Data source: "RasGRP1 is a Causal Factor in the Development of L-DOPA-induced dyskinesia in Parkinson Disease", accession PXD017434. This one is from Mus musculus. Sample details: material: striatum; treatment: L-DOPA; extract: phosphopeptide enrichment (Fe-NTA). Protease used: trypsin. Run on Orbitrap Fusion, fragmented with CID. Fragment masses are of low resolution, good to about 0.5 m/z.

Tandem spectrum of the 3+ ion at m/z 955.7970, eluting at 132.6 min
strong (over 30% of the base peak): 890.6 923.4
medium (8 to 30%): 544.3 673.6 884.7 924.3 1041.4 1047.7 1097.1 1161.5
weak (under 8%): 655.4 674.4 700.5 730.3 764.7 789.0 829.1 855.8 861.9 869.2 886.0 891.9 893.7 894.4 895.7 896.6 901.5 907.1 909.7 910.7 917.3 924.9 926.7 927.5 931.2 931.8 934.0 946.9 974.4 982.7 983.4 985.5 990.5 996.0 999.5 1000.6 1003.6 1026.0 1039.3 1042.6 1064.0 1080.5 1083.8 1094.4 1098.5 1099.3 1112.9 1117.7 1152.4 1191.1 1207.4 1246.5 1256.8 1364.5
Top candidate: [TMT6plex]-GSAEGS[Phospho]S[Phospho]DEEGK[TMT6plex]LVIDEPAK[TMT6plex] (likely, 65%); alternatively [TMT6plex]-GS[Phospho]AEGSS[Phospho]DEEGK[TMT6plex]LVIDEPAK[TMT6plex] (long shot, 30%)
The site of the modification is ambiguous.
Source protein: Hepatoma-derived growth factor (Hdgf, P51859) | Location: 127-146 | Taxon: Mus musculus
Annotation (best match): p-98(3+) (923.4); y4 (673.6); b16(2+) (1097.1); b13-98(2+) or y12-18(2+) (884.7); y3 (544.3); b17(2+) or b18-98(2+) (1161.5); y6 (901.5); y7 (1000.6); b15-98(2+) (990.5); y11(2+) (829.1); y12(2+) (893.7); y4+i (674.4)